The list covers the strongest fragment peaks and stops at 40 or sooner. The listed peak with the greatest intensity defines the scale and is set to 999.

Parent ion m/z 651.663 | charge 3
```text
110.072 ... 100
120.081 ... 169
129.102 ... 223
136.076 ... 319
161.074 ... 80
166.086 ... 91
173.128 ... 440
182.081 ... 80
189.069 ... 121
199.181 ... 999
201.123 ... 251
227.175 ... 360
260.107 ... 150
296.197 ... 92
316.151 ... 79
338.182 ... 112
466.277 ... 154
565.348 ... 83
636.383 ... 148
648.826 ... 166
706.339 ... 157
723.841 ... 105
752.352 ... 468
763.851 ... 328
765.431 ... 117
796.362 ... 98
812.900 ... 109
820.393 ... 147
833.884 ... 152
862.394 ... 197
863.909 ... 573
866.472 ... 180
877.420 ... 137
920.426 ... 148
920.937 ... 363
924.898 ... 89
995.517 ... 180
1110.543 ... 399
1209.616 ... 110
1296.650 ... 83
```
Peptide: LLSLDDSVDETEAVKRY, almost certain
Modifications: none; Theoretical neutral mass: 1951.9739 Da; Share of listed intensity explained: 66%; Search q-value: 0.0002; From protein: Serrate RNA effector molecule homolog (SRRT, Q9BXP5); Species: Homo sapiens; Order taken from the database: none
Peak labels: y1 182.081; y2 338.182; y3 466.277; y4 565.348; y5 636.383; y6 765.431; y7 866.472; y8 995.517; y9 1110.543; y10 1209.616; y11 1296.650; y11²⁺ 648.826; y12²⁺ 706.339; y13²⁺ 763.851; y14²⁺ 820.393; y15²⁺ 863.909; b2 227.175; b3-H2O 296.197; a2 199.181; internal LS-CO 173.128; internal LS 201.123; internal SLD 316.151; Imm-Y 136.076

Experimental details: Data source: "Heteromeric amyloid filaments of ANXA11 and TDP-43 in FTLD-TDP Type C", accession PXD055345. The sample originates from Homo sapiens. Recorded for this sample: material: prefrontal cortex, sarkosyl-insoluble filament extract; clinical group: FTLD-TDP type C; extract: sarkosyl-insoluble, chymotrypsin digest; fraction: 3. Cleaved with chymotrypsin. Instrument: Q Exactive Plus (fragmentation by HCD).